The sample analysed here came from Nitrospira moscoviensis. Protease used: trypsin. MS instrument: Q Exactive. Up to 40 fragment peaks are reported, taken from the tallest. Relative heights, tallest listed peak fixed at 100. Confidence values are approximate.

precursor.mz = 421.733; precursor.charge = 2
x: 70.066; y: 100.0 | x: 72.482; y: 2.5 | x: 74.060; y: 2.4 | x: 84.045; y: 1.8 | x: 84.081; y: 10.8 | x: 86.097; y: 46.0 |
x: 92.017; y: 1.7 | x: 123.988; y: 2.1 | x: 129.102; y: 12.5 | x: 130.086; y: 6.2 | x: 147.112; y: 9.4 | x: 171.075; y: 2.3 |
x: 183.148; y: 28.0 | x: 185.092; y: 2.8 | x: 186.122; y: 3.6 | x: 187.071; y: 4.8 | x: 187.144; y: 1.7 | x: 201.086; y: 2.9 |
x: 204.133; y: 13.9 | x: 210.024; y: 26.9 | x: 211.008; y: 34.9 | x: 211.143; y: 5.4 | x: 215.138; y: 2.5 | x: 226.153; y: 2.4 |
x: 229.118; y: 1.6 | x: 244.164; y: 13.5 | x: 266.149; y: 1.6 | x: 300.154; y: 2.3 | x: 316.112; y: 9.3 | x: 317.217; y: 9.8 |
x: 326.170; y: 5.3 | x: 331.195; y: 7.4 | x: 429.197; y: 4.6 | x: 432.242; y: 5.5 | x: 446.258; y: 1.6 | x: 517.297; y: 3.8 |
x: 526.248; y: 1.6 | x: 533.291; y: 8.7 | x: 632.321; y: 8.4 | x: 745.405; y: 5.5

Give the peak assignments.
147.112 (y1), 204.133 (y2), 317.217 (y3), 446.258 (y4), 517.297 (y5), 632.321 (y6), 745.405 (y7), 211.143 (b2), 326.170 (b3), 526.248 (b5), 129.102 (y1-H2O), 130.086 (y1-NH3), 186.122 (y2-H2O), 183.148 (a2), 187.071 (DA internal), 201.086 (AE internal), 229.118 (LD internal), 300.154 (LDA internal), 316.112 (DAE internal), 429.197 (LDAE internal), 70.066 (imm P), 84.045 (imm E-H2O), 84.081 (imm K-NH3), 86.097 (imm L/I)

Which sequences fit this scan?
PLDAELGK 99%

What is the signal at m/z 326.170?
Ion b3 is the peak at m/z 326.170: the first 3 residues (PLD), charge 1+.

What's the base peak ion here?
Ion imm P is the peak at m/z 70.066: the immonium ion of proline.